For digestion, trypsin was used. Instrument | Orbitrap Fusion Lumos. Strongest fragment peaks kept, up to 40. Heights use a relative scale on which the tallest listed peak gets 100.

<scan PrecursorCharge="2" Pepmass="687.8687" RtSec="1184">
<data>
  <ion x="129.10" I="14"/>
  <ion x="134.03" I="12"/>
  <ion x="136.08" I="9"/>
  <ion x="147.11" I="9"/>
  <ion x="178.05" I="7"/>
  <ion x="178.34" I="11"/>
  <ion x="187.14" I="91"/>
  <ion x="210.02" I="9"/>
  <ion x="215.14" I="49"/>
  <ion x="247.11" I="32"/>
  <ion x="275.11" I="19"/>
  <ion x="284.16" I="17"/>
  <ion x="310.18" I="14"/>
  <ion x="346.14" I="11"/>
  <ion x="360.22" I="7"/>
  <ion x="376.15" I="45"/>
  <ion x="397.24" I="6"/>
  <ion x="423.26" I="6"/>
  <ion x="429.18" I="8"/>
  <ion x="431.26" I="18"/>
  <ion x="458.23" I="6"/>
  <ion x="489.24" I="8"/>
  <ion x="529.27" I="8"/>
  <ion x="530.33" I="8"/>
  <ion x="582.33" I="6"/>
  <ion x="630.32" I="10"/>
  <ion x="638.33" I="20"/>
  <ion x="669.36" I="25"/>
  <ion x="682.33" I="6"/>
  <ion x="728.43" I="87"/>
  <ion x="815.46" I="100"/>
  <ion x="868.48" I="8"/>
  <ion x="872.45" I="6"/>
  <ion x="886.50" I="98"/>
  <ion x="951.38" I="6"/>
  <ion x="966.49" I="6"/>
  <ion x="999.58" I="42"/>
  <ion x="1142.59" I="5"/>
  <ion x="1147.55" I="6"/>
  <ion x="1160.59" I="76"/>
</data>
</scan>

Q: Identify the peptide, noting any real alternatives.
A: TLC(cm)LASPTVANVK (almost certain, 99%)

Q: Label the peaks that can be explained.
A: 815.46 = y_8; 886.50 = y_9; 187.14 = a_2; 728.43 = y_7; 1160.59 = y_11; 215.14 = b_2; 376.15 = b_3; 999.58 = y_10; 247.11 = internal LC(cm)-28; 275.11 = internal LC(cm); 431.26 = y_4; 129.10 = y_1-18; 346.14 = internal C(cm)LA; 147.11 = y_1; 868.48 = y_9-18; 489.24 = b_4; 530.33 = y_5; 360.22 = y_3; 582.33 = internal PTVANV; 1142.59 = y_11-18

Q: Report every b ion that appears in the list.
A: b2, b3 and b4.